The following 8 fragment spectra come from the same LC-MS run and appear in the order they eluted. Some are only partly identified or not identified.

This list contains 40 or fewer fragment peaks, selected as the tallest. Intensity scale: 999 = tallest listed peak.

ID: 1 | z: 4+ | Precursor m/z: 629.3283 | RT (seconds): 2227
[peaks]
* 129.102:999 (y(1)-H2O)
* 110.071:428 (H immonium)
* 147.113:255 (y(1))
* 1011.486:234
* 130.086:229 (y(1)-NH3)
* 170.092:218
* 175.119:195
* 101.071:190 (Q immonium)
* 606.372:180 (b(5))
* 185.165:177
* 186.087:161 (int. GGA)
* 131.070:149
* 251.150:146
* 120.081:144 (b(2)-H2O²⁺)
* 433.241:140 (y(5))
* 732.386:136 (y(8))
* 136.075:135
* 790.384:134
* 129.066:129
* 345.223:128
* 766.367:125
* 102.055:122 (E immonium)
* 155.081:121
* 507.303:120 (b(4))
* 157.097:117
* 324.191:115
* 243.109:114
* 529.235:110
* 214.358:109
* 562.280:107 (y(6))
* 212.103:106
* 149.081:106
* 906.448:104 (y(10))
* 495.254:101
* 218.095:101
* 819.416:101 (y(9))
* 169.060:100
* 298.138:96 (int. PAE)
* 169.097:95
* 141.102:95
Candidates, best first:
1. KQHLVPAEVLHSEHSSGLEGGATK via the M+3 peak (90%)
Calculated monoisotopic mass: 2510.2877 Da
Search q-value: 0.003
Protein: ATP-dependent DNA helicase DDX31 (Ddx31, Q6NZQ2)

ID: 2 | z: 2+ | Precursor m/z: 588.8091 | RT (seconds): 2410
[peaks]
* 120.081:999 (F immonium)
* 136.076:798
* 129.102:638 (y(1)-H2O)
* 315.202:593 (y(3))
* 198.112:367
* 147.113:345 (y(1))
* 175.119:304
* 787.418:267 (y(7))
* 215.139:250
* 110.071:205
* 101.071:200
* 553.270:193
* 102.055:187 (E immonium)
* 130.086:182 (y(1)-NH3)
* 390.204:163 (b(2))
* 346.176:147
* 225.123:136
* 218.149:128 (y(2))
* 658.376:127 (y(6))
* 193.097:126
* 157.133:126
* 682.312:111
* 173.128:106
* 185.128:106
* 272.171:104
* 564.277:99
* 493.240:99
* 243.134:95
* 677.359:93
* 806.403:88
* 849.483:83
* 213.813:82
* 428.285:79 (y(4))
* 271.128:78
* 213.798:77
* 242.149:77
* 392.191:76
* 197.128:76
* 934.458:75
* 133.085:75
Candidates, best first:
1. FK(glut)ETELPAK (90%)
Calculated monoisotopic mass: 1175.6074 Da
Mass error: -3.2 ppm
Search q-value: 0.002
Protein: Plectin (Plec, Q9QXS1)

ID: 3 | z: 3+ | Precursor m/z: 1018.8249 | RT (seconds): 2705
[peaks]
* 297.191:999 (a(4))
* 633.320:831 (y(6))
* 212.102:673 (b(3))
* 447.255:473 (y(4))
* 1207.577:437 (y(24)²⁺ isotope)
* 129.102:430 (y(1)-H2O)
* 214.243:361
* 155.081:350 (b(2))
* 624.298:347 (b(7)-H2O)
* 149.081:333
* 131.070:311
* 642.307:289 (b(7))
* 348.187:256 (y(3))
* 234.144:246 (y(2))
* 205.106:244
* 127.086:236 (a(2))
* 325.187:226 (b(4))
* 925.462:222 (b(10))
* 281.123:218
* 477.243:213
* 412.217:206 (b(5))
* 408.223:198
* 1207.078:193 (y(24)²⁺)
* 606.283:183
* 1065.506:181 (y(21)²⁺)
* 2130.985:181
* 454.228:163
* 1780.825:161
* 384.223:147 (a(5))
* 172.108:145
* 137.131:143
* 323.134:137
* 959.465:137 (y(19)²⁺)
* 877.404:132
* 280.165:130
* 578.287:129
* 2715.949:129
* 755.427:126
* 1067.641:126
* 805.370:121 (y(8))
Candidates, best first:
1. GPGLSTEPSVPDAQVSTRPSQSAGN(deam)ADVNSK (90%)
Calculated monoisotopic mass: 3053.4538 Da
Mass error: -0.3 ppm
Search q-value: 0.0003
Protein: 28S rRNA (cytosine-C(5))-methyltransferase (Nop2, Q922K7)

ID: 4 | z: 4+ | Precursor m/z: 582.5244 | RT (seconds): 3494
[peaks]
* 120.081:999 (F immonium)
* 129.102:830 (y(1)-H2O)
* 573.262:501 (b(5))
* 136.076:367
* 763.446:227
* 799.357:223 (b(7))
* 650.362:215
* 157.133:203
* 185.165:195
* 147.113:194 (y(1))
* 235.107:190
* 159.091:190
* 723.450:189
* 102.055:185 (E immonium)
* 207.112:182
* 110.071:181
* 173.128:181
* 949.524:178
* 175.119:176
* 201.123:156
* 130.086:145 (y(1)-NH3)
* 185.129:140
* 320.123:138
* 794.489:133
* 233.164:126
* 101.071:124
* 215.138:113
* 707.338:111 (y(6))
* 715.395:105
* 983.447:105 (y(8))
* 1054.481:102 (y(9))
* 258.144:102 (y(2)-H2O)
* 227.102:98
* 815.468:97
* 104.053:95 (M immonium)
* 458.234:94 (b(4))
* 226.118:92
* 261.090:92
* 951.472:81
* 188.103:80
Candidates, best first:
1. RATEDPEVMELAFEGMDKEK via the M+2 peak (90%)
Calculated monoisotopic mass: 2324.0664 Da
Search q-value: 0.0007
Protein: Nucleolar protein 6 (Nol6, Q8R5K4)

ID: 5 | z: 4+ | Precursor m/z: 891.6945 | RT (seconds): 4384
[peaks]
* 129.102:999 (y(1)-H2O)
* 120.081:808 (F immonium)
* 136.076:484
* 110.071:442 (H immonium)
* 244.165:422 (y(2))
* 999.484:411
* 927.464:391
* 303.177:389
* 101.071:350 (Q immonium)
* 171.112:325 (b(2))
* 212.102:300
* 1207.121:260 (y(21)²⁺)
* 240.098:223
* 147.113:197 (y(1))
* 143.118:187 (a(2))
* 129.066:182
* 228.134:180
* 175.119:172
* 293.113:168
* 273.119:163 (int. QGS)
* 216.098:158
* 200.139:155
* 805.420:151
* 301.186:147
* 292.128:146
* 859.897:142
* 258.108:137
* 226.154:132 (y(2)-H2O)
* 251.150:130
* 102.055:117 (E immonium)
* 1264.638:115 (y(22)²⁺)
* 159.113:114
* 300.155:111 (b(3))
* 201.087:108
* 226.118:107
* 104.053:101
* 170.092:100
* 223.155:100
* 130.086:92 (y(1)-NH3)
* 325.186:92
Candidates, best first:
1. VAEQGSQFSVDPESLFLRPGEEHEVTISFTPK via the M+3 peak (55%)

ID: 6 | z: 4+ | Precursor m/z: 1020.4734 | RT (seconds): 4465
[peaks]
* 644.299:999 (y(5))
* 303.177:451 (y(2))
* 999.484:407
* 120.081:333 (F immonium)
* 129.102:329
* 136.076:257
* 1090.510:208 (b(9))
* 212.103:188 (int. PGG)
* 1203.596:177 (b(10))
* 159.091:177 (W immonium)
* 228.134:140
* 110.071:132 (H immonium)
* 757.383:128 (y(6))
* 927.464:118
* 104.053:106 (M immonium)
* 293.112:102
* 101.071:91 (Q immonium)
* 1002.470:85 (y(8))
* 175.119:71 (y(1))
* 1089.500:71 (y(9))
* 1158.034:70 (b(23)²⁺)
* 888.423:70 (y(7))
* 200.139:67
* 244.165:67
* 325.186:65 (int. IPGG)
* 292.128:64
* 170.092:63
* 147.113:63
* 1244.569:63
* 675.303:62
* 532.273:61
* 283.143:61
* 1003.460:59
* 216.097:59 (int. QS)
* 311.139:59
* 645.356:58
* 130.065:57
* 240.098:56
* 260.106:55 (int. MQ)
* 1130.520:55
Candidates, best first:
1. RAFEETQIDIPGGGSHGGSSMSLWEVMQSNMIPEDQR via the M+2 peak (85%)
Calculated monoisotopic mass: 4075.8462 Da
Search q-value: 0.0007
Protein: Plectin (Plec, Q9QXS1)

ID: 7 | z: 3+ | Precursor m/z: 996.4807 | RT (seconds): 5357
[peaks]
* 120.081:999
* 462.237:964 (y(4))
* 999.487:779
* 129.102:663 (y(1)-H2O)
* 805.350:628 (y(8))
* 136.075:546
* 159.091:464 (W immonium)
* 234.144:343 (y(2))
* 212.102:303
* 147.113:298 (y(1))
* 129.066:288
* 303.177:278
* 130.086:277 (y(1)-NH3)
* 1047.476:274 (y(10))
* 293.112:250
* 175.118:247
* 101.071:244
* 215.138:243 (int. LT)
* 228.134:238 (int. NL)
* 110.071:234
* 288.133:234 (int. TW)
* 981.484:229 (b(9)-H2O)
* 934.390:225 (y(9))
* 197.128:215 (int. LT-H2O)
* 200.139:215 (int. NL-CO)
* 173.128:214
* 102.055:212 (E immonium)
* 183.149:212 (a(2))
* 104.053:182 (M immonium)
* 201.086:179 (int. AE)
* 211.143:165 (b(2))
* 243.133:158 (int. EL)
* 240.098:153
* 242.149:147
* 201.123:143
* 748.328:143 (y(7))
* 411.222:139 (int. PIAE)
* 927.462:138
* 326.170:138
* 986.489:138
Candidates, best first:
1. IPENLTETTPIAELTWELEGGNDPMSK via the M+2 peak (85%)
Calculated monoisotopic mass: 2984.4325 Da
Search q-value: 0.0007
Protein: Nucleolar protein 8 (Nol8, Q3UHX0)

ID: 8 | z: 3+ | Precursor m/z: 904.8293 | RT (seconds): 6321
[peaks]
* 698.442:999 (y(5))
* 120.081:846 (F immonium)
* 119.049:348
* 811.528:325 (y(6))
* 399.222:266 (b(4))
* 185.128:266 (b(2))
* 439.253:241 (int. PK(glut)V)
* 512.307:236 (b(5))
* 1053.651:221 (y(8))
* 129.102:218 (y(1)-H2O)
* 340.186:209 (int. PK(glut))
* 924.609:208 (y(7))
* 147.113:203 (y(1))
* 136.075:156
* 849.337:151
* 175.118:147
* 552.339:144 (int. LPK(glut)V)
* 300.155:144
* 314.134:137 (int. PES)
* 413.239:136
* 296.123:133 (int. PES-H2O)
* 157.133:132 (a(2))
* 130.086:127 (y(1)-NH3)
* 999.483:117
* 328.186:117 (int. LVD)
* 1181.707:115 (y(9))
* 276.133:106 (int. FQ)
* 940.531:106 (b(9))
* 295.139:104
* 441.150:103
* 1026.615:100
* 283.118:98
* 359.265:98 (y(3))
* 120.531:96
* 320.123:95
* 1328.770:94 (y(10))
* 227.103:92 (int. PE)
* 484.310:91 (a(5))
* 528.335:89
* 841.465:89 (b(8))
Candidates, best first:
1. ALVDILSEVPESMFQEILPK(glut)VLK (90%)
Calculated monoisotopic mass: 2711.4707 Da
Mass error: -1.7 ppm
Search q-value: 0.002
Protein: Myb-binding protein 1A (Mybbp1a, Q7TPV4)

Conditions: Organism of origin: Mus musculus. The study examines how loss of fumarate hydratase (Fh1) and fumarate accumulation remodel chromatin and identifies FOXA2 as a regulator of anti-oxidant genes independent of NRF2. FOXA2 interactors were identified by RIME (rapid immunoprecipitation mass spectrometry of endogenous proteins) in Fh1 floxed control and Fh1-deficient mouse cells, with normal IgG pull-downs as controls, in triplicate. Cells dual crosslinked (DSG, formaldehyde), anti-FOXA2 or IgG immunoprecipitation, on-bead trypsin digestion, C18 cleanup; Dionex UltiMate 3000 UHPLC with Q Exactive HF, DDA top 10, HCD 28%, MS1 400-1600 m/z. The sample: strain: Fh1-/- clone 1 cell line; material: cells; genotype: Fh1 knockout; time: 48 hours culture; extract: RIME immunoprecipitation, on-bead tryptic digest. The proteins had been digested by trypsin. The peptide ions were fragmented by HCD; the mass spectrometer was Q Exactive HF.